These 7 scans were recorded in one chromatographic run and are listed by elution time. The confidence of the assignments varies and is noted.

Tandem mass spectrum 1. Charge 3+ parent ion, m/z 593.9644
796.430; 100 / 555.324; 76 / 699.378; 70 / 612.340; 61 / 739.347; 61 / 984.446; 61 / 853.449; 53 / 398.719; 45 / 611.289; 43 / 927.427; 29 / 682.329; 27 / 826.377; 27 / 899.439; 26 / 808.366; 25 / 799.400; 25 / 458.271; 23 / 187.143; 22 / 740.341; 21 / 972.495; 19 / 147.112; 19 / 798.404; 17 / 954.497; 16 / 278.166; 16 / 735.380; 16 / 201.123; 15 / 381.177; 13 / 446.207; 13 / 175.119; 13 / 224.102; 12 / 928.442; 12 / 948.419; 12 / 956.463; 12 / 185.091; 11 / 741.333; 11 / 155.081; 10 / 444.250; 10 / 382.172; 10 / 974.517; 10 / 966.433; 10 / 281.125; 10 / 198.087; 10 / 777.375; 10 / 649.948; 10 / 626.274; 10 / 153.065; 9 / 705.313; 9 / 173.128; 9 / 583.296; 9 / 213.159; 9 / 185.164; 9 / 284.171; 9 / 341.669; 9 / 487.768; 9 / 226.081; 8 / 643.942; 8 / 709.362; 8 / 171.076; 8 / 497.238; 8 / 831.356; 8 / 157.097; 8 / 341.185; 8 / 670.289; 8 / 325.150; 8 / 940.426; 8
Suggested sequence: RGPNGEAGSTGPSGPP[+15.9949]GLR 70%
Measured neutral mass: 1778.871 Da
Ion assignments:
796.430; 100 y(8) / 555.324; 76 y(5) / 699.378; 70 y(7) / 612.340; 61 y(6) / 739.347; 61 b(8) / 984.446; 61 b(11) / 853.449; 53 y(9) / 398.719; 45 y(8)++ / 611.289; 43 b(6) / 927.427; 29 b(10) / 682.329; 27 b(7) / 826.377; 27 b(9) / 899.439; 26 unassigned / 808.366; 25 b(9)-H2O / 799.400; 25 unassigned / 458.271; 23 y(4) / 187.143; 22 unassigned / 740.341; 21 unassigned / 972.495; 19 unassigned / 147.112; 19 unassigned / 798.404; 17 unassigned / 954.497; 16 y(10) / 278.166; 16 y(5)++ / 735.380; 16 unassigned / 201.123; 15 unassigned / 381.177; 13 unassigned / 446.207; 13 unassigned / 175.119; 13 y(1) / 224.102; 12 unassigned / 928.442; 12 unassigned / 948.419; 12 unassigned / 956.463; 12 unassigned / 185.091; 11 int(PS) / 741.333; 11 unassigned / 155.081; 10 int(GP) / 444.250; 10 unassigned / 382.172; 10 unassigned / 974.517; 10 unassigned / 966.433; 10 b(11)-H2O / 281.125; 10 unassigned / 198.087; 10 unassigned / 777.375; 10 unassigned / 649.948; 10 unassigned / 626.274; 10 unassigned / 153.065; 9 unassigned / 705.313; 9 unassigned / 173.128; 9 unassigned / 583.296; 9 a(6) / 213.159; 9 unassigned / 185.164; 9 unassigned / 284.171; 9 unassigned / 341.669; 9 b(7)++ / 487.768; 9 unassigned / 226.081; 8 unassigned / 643.942; 8 unassigned / 709.362; 8 unassigned / 171.076; 8 int(P[+15.9949]G) / 497.238; 8 unassigned / 831.356; 8 unassigned / 157.097; 8 int(PS-CO) / 341.185; 8 y(7)-H2O++ / 670.289; 8 unassigned / 325.150; 8 int(GPP[+15.9949]G) / 940.426; 8 unassigned

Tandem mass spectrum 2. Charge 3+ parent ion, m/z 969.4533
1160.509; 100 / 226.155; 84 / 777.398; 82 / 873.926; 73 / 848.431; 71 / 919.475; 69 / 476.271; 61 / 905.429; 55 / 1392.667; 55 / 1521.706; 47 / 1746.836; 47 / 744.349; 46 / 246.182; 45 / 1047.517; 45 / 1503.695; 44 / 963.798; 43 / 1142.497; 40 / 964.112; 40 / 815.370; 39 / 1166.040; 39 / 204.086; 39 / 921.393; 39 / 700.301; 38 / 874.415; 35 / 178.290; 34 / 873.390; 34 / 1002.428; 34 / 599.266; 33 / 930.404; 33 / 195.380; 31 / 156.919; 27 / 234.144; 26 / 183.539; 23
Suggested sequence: KAEGAGTEEEGTPKEN[+0.9840]ETQAAAETTEVK 85%
Mods: deamidation on N16
Precursor error: +2.3 ppm
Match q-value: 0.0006
Measured neutral mass: 2905.338 Da
Ion assignments:
1160.509; 100 b(12) / 226.155; 84 int(PK) / 777.398; 82 y(7) / 873.926; 73 y(16)++ / 848.431; 71 y(8) / 919.475; 69 y(9) / 476.271; 61 y(4) / 905.429; 55 unassigned / 1392.667; 55 y(13) / 1521.706; 47 y(14) / 1746.836; 47 y(16) / 744.349; 46 b(8) / 246.182; 45 y(2) / 1047.517; 45 y(10) / 1503.695; 44 y(14)-H2O / 963.798; 43 unassigned / 1142.497; 40 b(12)-H2O / 964.112; 40 unassigned / 815.370; 39 b(16)++ / 1166.040; 39 unassigned / 204.086; 39 unassigned / 921.393; 39 b(18)-H2O++ / 700.301; 38 unassigned / 874.415; 35 unassigned / 178.290; 34 unassigned / 873.390; 34 b(9) / 1002.428; 34 b(10) / 599.266; 33 int(PKEN[+0.9840]E) / 930.404; 33 b(18)++ / 195.380; 31 unassigned / 156.919; 27 unassigned / 234.144; 26 unassigned / 183.539; 23 unassigned

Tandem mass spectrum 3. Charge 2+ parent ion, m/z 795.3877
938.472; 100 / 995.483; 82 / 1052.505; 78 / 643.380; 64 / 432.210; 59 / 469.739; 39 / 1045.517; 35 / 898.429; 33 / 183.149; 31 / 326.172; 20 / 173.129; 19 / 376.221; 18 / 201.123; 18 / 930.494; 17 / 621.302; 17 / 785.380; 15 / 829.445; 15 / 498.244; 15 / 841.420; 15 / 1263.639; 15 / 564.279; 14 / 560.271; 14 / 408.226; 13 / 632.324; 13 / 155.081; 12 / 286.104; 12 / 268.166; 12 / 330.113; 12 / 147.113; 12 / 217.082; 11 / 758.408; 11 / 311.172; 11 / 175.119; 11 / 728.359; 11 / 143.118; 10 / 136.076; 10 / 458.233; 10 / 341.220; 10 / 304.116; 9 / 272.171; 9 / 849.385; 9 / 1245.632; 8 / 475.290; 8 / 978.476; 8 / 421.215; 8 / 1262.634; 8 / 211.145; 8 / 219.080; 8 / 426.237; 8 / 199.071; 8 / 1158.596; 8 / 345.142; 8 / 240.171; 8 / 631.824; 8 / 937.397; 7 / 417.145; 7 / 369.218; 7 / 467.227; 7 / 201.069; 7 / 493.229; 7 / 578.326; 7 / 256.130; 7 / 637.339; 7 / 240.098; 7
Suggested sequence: NETSLM[+15.9949]LEWTPPR 70%
Measured neutral mass: 1588.761 Da
Ion assignments:
938.472; 100 unassigned / 995.483; 82 unassigned / 1052.505; 78 unassigned / 643.380; 64 unassigned / 432.210; 59 unassigned / 469.739; 39 unassigned / 1045.517; 35 y(8) / 898.429; 33 unassigned / 183.149; 31 unassigned / 326.172; 20 unassigned / 173.129; 19 unassigned / 376.221; 18 unassigned / 201.123; 18 unassigned / 930.494; 17 unassigned / 621.302; 17 unassigned / 785.380; 15 y(6) / 829.445; 15 unassigned / 498.244; 15 unassigned / 841.420; 15 unassigned / 1263.639; 15 unassigned / 564.279; 14 unassigned / 560.271; 14 unassigned / 408.226; 13 unassigned / 632.324; 13 unassigned / 155.081; 12 unassigned / 286.104; 12 unassigned / 268.166; 12 unassigned / 330.113; 12 unassigned / 147.113; 12 unassigned / 217.082; 11 unassigned / 758.408; 11 unassigned / 311.172; 11 unassigned / 175.119; 11 y(1) / 728.359; 11 unassigned / 143.118; 10 unassigned / 136.076; 10 unassigned / 458.233; 10 unassigned / 341.220; 10 unassigned / 304.116; 9 unassigned / 272.171; 9 y(2) / 849.385; 9 unassigned / 1245.632; 8 y(10) / 475.290; 8 unassigned / 978.476; 8 unassigned / 421.215; 8 unassigned / 1262.634; 8 unassigned / 211.145; 8 unassigned / 219.080; 8 unassigned / 426.237; 8 unassigned / 199.071; 8 unassigned / 1158.596; 8 y(9) / 345.142; 8 b(3) / 240.171; 8 unassigned / 631.824; 8 unassigned / 937.397; 7 unassigned / 417.145; 7 unassigned / 369.218; 7 y(3) / 467.227; 7 unassigned / 201.069; 7 unassigned / 493.229; 7 unassigned / 578.326; 7 unassigned / 256.130; 7 unassigned / 637.339; 7 unassigned / 240.098; 7 unassigned

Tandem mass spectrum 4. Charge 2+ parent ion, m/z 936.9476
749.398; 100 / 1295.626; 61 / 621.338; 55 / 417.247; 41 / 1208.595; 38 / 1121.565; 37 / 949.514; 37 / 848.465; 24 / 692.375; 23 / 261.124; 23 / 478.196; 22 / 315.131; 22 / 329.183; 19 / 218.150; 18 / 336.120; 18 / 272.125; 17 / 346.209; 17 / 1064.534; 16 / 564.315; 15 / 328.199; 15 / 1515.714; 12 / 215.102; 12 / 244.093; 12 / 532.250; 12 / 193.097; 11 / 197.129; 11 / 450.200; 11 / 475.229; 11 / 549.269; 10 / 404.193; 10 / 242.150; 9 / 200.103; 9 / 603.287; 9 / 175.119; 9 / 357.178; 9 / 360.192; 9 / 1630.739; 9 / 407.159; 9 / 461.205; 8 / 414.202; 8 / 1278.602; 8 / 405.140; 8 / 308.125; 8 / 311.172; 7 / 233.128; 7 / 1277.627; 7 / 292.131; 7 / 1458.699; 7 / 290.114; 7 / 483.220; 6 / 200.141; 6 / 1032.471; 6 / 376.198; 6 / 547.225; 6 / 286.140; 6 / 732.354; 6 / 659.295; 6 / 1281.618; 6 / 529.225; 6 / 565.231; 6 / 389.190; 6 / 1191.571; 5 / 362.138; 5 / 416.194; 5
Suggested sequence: AAVN[+0.9840]GYSSGDTVGAGFAQAK isolated at M+1 90%
Mods: deamidation on N4
Measured neutral mass: 1871.881 Da (M+1 peak)
Ion assignments:
749.398; 100 y(8) / 1295.626; 61 y(14) / 621.338; 55 y(6) / 417.247; 41 y(4) / 1208.595; 38 y(13) / 1121.565; 37 y(12) / 949.514; 37 y(10) / 848.465; 24 y(9) / 692.375; 23 y(7) / 261.124; 23 unassigned / 478.196; 22 unassigned / 315.131; 22 unassigned / 329.183; 19 y(3)-NH3 / 218.150; 18 y(2) / 336.120; 18 int(N[+0.9840]GY) / 272.125; 17 int(VN[+0.9840]G) / 346.209; 17 y(3) / 1064.534; 16 y(11) / 564.315; 15 y(5) / 328.199; 15 y(3)-H2O / 1515.714; 12 y(16) / 215.102; 12 int(VN[+0.9840]) / 244.093; 12 unassigned / 532.250; 12 unassigned / 193.097; 11 unassigned / 197.129; 11 unassigned / 450.200; 11 unassigned / 475.229; 11 unassigned / 549.269; 10 unassigned / 404.193; 10 int(GFAQ) / 242.150; 9 b(3) / 200.103; 9 int(AQ) / 603.287; 9 unassigned / 175.119; 9 unassigned / 357.178; 9 b(4) / 360.192; 9 unassigned / 1630.739; 9 y(17) / 407.159; 9 unassigned / 461.205; 8 unassigned / 414.202; 8 b(5) / 1278.602; 8 y(14)-NH3 / 405.140; 8 unassigned / 308.125; 8 int(GYS) / 311.172; 7 unassigned / 233.128; 7 unassigned / 1277.627; 7 y(14)-H2O / 292.131; 7 unassigned / 1458.699; 7 y(15) / 290.114; 7 int(GYS-H2O) / 483.220; 6 unassigned / 200.141; 6 y(2)-H2O / 1032.471; 6 unassigned / 376.198; 6 unassigned / 547.225; 6 unassigned / 286.140; 6 int(AVN[+0.9840]) / 732.354; 6 unassigned / 659.295; 6 unassigned / 1281.618; 6 unassigned / 529.225; 6 unassigned / 565.231; 6 unassigned / 389.190; 6 unassigned / 1191.571; 5 y(13)-NH3 / 362.138; 5 unassigned / 416.194; 5 unassigned

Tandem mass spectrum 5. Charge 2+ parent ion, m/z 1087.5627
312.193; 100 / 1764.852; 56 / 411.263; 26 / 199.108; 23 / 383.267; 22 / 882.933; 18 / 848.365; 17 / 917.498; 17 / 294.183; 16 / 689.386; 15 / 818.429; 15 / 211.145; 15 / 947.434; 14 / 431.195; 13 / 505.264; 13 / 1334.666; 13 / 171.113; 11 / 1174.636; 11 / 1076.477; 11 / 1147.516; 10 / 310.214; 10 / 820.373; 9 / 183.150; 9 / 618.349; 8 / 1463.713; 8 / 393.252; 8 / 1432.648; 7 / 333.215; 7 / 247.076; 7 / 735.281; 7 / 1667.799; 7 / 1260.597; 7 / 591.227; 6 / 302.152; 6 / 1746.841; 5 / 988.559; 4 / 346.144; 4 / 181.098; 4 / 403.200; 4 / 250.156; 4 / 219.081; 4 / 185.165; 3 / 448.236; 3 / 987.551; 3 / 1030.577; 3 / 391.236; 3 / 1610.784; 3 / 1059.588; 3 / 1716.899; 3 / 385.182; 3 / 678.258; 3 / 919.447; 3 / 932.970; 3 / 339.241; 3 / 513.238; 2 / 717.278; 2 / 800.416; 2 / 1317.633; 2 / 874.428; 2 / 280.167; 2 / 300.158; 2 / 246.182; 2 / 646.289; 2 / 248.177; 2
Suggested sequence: no confident match
Measured neutral mass: 2173.111 Da

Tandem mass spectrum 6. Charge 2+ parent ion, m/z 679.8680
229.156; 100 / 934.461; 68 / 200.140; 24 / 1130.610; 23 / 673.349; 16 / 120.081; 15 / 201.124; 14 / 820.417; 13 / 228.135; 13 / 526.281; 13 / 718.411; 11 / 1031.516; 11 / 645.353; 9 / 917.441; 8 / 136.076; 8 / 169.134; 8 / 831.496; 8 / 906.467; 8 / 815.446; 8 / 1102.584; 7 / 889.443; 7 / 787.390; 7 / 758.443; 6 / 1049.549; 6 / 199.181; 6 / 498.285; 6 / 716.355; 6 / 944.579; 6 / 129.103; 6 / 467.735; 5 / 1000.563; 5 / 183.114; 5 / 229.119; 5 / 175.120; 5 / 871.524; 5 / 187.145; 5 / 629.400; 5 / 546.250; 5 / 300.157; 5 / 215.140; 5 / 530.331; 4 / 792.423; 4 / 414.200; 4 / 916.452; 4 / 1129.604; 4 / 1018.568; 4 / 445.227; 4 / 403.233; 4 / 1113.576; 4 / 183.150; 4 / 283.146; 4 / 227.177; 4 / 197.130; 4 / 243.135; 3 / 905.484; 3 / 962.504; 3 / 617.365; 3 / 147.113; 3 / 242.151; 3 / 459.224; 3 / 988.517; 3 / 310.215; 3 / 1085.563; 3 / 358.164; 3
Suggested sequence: DLEELEVILRE isolated at M+1 90%
Mods: none
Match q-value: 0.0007
Measured neutral mass: 1357.721 Da (M+1 peak)
Ion assignments:
229.156; 100 unassigned / 934.461; 68 unassigned / 200.140; 24 unassigned / 1130.610; 23 y(9) 13C / 673.349; 16 unassigned / 120.081; 15 unassigned / 201.124; 14 a(2) / 820.417; 13 unassigned / 228.135; 13 unassigned / 526.281; 13 unassigned / 718.411; 11 unassigned / 1031.516; 11 unassigned / 645.353; 9 unassigned / 917.441; 8 unassigned / 136.076; 8 unassigned / 169.134; 8 unassigned / 831.496; 8 unassigned / 906.467; 8 unassigned / 815.446; 8 unassigned / 1102.584; 7 unassigned / 889.443; 7 unassigned / 787.390; 7 unassigned / 758.443; 6 y(6) / 1049.549; 6 unassigned / 199.181; 6 unassigned / 498.285; 6 unassigned / 716.355; 6 unassigned / 944.579; 6 unassigned / 129.103; 6 unassigned / 467.735; 5 unassigned / 1000.563; 5 y(8) / 183.114; 5 unassigned / 229.119; 5 b(2) / 175.120; 5 unassigned / 871.524; 5 y(7) / 187.145; 5 unassigned / 629.400; 5 y(5) / 546.250; 5 unassigned / 300.157; 5 unassigned / 215.140; 5 unassigned / 530.331; 4 y(4) / 792.423; 4 unassigned / 414.200; 4 unassigned / 916.452; 4 unassigned / 1129.604; 4 y(9) / 1018.568; 4 unassigned / 445.227; 4 unassigned / 403.233; 4 unassigned / 1113.576; 4 unassigned / 183.150; 4 unassigned / 283.146; 4 unassigned / 227.177; 4 unassigned / 197.130; 4 unassigned / 243.135; 3 unassigned / 905.484; 3 unassigned / 962.504; 3 unassigned / 617.365; 3 unassigned / 147.113; 3 unassigned / 242.151; 3 unassigned / 459.224; 3 unassigned / 988.517; 3 unassigned / 310.215; 3 unassigned / 1085.563; 3 unassigned / 358.164; 3 b(3)

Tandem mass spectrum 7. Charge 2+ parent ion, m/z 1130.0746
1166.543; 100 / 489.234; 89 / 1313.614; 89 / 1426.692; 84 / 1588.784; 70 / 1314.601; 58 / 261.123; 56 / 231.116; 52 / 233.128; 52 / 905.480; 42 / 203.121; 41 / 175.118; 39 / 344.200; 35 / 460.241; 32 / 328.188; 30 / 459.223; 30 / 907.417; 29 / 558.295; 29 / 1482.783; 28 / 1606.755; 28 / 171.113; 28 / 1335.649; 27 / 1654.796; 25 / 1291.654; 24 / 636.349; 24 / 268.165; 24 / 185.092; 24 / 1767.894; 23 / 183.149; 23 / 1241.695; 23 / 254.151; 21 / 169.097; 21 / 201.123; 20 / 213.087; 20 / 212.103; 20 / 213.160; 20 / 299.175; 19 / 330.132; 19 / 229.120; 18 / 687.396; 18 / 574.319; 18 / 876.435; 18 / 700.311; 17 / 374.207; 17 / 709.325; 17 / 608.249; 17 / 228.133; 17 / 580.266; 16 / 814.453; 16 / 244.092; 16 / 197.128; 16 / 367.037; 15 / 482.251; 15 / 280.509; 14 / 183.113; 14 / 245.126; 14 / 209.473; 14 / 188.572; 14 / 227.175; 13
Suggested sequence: VMPYIDILFGNETEAATFAR isolated at M+1 90%
Mods: none
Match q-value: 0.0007
Measured neutral mass: 2258.135 Da (M+1 peak)
Ion assignments:
1166.543; 100 y(11) / 489.234; 89 int(PYID) / 1313.614; 89 y(12) / 1426.692; 84 y(13) / 1588.784; 70 unassigned / 1314.601; 58 unassigned / 261.123; 56 unassigned / 231.116; 52 b(2) / 233.128; 52 unassigned / 905.480; 42 unassigned / 203.121; 41 a(2) / 175.118; 39 y(1) / 344.200; 35 unassigned / 460.241; 32 unassigned / 328.188; 30 unassigned / 459.223; 30 unassigned / 907.417; 29 unassigned / 558.295; 29 unassigned / 1482.783; 28 unassigned / 1606.755; 28 unassigned / 171.113; 28 unassigned / 1335.649; 27 unassigned / 1654.796; 25 y(15) / 1291.654; 24 unassigned / 636.349; 24 y(6) / 268.165; 24 unassigned / 185.092; 24 unassigned / 1767.894; 23 y(16) / 183.149; 23 unassigned / 1241.695; 23 unassigned / 254.151; 21 unassigned / 169.097; 21 unassigned / 201.123; 20 unassigned / 213.087; 20 unassigned / 212.103; 20 unassigned / 213.160; 20 unassigned / 299.175; 19 unassigned / 330.132; 19 unassigned / 229.120; 18 unassigned / 687.396; 18 unassigned / 574.319; 18 unassigned / 876.435; 18 unassigned / 700.311; 17 unassigned / 374.207; 17 int(PYI) / 709.325; 17 unassigned / 608.249; 17 unassigned / 228.133; 17 unassigned / 580.266; 16 unassigned / 814.453; 16 unassigned / 244.092; 16 unassigned / 197.128; 16 unassigned / 367.037; 15 unassigned / 482.251; 15 unassigned / 280.509; 14 unassigned / 183.113; 14 unassigned / 245.126; 14 unassigned / 209.473; 14 unassigned / 188.572; 14 unassigned / 227.175; 13 unassigned

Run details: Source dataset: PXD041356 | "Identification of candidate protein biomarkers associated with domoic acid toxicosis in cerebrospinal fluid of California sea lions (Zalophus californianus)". Derived from Zalophus californianus. The sample: material: cerebrospinal fluid; setting: stranded animals in rehabilitation, collected post-mortem. Enzyme used for proteolysis: trypsin. What were the spectra measured on? Orbitrap Fusion Lumos.